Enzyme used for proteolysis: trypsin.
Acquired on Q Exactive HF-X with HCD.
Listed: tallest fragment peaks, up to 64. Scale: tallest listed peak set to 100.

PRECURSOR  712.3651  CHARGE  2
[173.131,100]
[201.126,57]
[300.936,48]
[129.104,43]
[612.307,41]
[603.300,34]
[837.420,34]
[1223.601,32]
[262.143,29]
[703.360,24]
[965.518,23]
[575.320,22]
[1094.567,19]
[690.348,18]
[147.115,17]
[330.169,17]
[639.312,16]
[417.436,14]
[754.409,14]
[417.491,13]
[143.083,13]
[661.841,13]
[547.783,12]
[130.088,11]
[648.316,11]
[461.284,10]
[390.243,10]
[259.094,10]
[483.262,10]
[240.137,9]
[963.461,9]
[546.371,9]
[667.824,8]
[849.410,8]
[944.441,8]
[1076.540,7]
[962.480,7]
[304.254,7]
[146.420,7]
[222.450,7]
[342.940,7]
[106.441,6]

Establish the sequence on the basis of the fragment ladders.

In neutral form, the 2+ precursor at m/z 712.3651 has a mass of 1422.716 Da.

Series: y; read from: C-terminus; start: water plus a proton (19.018):
y1 147.115: +128.097 = K
y2 262.143: +115.028 = D
y3 390.243: +128.100 = K
y5 575.320: +185.077 = a gap (could be A + N, or G + Q, in either order)
y6 690.348: +115.028 = D
y7 837.420: +147.072 = F
y8 965.518: +128.098 = K
y9 1094.567: +129.049 = E
y10 1223.601: +129.034 = E
Final y -> MH+: 200.12 = a gap (could be L/I + S, or T + V, in either order)

b series, N-terminal end first, starting from the mass of a proton (1.007):
b2 201.126: +200.119 = a gap (could be L/I + S, or T + V, in either order)
b3 330.169: +129.043 = E
b? 849.410: +519.241 = an open gap
b? 963.461: +114.051 = N

Given the precursor mass, the b ion at 963.461 and the y ion at 390.243 break bonds that are 71.03 apart: A

The steps fix <gap 200.119>EEKFDNAKDK, where a mass stands for residues that they leave open.

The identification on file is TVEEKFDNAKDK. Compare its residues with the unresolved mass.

200.119: TV, 200.116 by calculation
Calculated mass 1422.699 Da; observed 1422.716 Da.

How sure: 0.99
Matched peaks:
- a2+, 173.131
- b2+, 201.126
- y1-H2O+, 129.104
- y10++, 612.307
- y10-H2O++, 603.300
- y7+, 837.420
- y10+, 1223.601
- y2+, 262.143
- precursor-H2O++, 703.360
- y8+, 965.518
- y5+, 575.320
- y9+, 1094.567
- y6+, 690.348
- y1+, 147.115
- b3+, 330.169
- b11++, 639.312
- y11++, 661.841
- y9++, 547.783
- y1-NH3+, 130.088
- y3+, 390.243
- int EE, 259.094
- y8++, 483.262
- b8+, 963.461
- b7+, 849.410